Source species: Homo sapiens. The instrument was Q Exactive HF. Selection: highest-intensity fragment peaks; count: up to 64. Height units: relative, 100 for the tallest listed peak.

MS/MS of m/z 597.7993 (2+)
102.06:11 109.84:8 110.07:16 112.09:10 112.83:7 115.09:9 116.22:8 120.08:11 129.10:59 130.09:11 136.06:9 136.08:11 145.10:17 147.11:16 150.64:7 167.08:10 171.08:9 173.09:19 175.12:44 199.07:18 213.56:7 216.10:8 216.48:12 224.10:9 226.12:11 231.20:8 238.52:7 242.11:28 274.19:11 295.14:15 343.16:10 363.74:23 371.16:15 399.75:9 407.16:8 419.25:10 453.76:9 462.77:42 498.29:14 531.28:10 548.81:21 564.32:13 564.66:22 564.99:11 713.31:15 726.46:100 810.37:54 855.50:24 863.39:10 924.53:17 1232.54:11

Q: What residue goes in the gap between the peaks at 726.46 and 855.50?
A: Peak-to-peak difference 129.04; matches glutamate (E), residue mass 129.04.

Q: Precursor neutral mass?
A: It comes to 1193.584 Da, via (m/z − 1.00728) × 2.

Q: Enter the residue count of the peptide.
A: 10 residues.

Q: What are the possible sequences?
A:
1. TAS(+79.97)EPNLKVR: very strong

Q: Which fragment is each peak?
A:
726.46  y6
175.12  y1
462.77  y8-H3PO4++
242.11  b3-H3PO4
855.50  y7
363.74  y6++
548.81  precursor-H3PO4++
173.09  b2
145.10  a2
924.53  y8-H3PO4
371.16  b4-H3PO4
498.29  y9-H3PO4++
274.19  y2
102.06  imm E
112.09  imm R-NH3
419.25  y7-H2O++

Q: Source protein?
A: Histone deacetylase 9 (HDAC9, Q9UKV0), residues 218 to 227; the same sequence is also encoded elsewhere (other genes: 1).

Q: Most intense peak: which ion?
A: Ion: y6. m/z: 726.46. Corresponds to the last 6 residues (PNLKVR), charge 1+.